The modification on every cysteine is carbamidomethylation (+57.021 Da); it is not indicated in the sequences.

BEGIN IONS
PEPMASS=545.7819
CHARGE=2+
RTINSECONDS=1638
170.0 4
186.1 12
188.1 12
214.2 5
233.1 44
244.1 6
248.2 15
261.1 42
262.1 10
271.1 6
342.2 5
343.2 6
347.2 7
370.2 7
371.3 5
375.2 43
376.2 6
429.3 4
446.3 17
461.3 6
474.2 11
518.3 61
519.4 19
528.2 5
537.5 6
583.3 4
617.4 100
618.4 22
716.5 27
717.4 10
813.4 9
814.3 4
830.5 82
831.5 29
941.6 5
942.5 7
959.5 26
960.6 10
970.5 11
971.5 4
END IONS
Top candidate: MENVVGNVTK
Posterior probability: 99%
Formula: C45H79N13O16S | Calculated mass: 1089.5488 Da | Precursor error: +0.4 ppm | Bond coverage: 7 of 9 | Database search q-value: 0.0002 | Precursor neutral mass: 1089.549 Da
Peaks accounted for:
233.1	a2
244.1	b2-NH3
248.2	y2
261.1	b2
375.2	b3
376.2	b3 iso1
446.3	a4
461.3	y4
474.2	b4
518.3	y5
519.4	y5 iso1
617.4	y6
618.4	y6 iso1
716.5	y7
717.4	y7 iso1
813.4	y8-NH3
814.3	y8-NH3 iso1
830.5	y8
831.5	y8 iso1
941.6	y9-H2O
942.5	y9-NH3
959.5	y9
960.6	y9 iso1

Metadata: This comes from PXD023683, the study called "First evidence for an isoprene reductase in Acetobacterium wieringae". Conditions of this sample: organism: enrichment culture (Acetobacterium wieringae and Comamonas sp.); material: cells; medium: H2/bicarbonate minimal medium; treatment: isoprene; time: 10 days. enzyme=trypsin. Precursors were fragmented using HCD; instrument: Orbitrap Fusion Lumos. Fragment m/z values are accurate only to about 0.5.